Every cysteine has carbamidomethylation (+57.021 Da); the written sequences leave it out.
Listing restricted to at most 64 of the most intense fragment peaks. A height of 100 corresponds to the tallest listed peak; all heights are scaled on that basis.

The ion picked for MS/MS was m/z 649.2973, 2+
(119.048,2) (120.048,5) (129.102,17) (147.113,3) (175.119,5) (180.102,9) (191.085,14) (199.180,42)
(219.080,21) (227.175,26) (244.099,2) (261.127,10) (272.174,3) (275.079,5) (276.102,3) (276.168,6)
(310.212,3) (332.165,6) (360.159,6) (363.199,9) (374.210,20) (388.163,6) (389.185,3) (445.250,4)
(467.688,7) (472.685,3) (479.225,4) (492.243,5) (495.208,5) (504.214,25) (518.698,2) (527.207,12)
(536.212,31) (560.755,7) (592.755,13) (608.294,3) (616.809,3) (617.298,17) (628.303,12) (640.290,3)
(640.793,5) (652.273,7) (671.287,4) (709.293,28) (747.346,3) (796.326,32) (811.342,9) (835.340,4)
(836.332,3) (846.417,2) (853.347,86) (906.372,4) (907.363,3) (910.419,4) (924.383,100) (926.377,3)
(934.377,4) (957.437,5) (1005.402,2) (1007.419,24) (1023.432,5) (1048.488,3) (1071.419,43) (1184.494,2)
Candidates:
- LLM(ox)AGSGCESTR (high)
Formula: C50H88N16O20S2
Theoretical neutral mass: 1296.5802 Da
Mass error: -0.1 ppm
Intensity explained: 81%
Bond coverage: 11 of 11
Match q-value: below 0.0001
Order not shown by the fragments: none
Marked peaks: 175.119 y1; 276.168 y2; 363.199 y3; 492.243 y4; 652.273 y5; 709.293 y6; 796.326 y7; 853.347 y8; 924.383 y9; 1071.419 y10; 536.212 y10^2; 1184.494 y11; 592.755 y11^2; 227.175 b2; 374.210 b3; 445.250 b4; 835.340 y8-18; 906.372 y9-18; 907.363 y9-17; 1007.419 y10-64; 504.214 y10-64^2; 527.207 y10-18^2; 560.755 y11-64^2; 310.212 b3-64; 199.180 a2; 617.298 precursor-64^2; 640.290 precursor-18^2; 191.085 internal M(ox)A-28; 219.080 internal M(ox)A; 261.127 internal LM(ox); 276.102 internal M(ox)AG; 332.165 internal LM(ox)A; 389.185 internal LM(ox)AG

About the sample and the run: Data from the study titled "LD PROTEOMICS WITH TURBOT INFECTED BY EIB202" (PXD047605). Organism: Scophthalmus maximus. Sample details: material: liver lipid droplets; time: 48 hours post-injection; treatment: PBS injection (control). Enzymatic digestion was performed using trypsin. Data were collected with HCD fragmentation on Q Exactive HF.